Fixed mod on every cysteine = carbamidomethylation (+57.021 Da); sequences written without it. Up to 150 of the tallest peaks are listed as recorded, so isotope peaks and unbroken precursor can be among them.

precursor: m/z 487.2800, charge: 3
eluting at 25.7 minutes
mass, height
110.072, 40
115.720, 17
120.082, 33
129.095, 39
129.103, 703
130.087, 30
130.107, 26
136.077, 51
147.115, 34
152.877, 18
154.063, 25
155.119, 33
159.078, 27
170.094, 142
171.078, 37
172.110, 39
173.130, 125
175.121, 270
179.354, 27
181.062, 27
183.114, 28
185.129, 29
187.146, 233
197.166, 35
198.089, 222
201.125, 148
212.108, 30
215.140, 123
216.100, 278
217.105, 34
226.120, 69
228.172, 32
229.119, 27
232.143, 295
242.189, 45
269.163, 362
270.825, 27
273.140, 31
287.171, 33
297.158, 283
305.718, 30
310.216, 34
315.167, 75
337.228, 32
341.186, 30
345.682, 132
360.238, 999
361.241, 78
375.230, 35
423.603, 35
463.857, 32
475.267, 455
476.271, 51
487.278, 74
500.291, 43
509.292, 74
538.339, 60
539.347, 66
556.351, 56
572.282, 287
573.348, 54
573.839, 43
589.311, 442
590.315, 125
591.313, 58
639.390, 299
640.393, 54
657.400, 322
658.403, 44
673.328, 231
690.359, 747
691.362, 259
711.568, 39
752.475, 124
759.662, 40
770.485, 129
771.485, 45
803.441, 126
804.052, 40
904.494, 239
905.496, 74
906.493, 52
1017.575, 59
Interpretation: KAN[Deamidated]KITITNDKGR
Probability: 99%
Modifications: deamidation on N3 | Monoisotopic mass: 1458.8154 Da | Mass error: +1.9 ppm | Explained intensity: 73% | Cleavages seen: 10 of 12 | Neutral mass: 1458.818 Da
Fragment assignments: 175.121: y1+; 232.143: y2+; 360.238: y3+; 475.267: y4+; 589.311: y5+; 690.359: y6+; 345.682: y6++; 803.441: y7+; 904.494: y8+; 1017.575: y9+; 509.292: y9++; 315.167: b3+; 556.351: b5+; 657.400: b6+; 770.485: b7+; 172.110: y3-NH3++; 572.282: y5-NH3+; 673.328: y6-NH3+; 500.291: y9-H2O++; 183.114: b2-NH3+; 297.158: b3-H2O+; 538.339: b5-H2O+; 639.390: b6-H2O+; 752.475: b7-H2O+; 287.171: a3+; 187.146: int IT-CO; 198.089: int TN-H2O; 215.140: int IT; 216.100: int TN; 242.189: int KI; 217.105: int TN M+1; 361.241: y3+ M+1; 476.271: y4+ M+1; 590.315: y5+ M+1; 591.313: y5+ M+2; 640.393: b6-H2O+ M+1; 658.403: b6+ M+1; 691.362: y6+ M+1; 771.485: b7+ M+1; 905.496: y8+ M+1; 906.493: y8+ M+2

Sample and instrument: Organism: Homo sapiens. Which fragmentation method? HCD.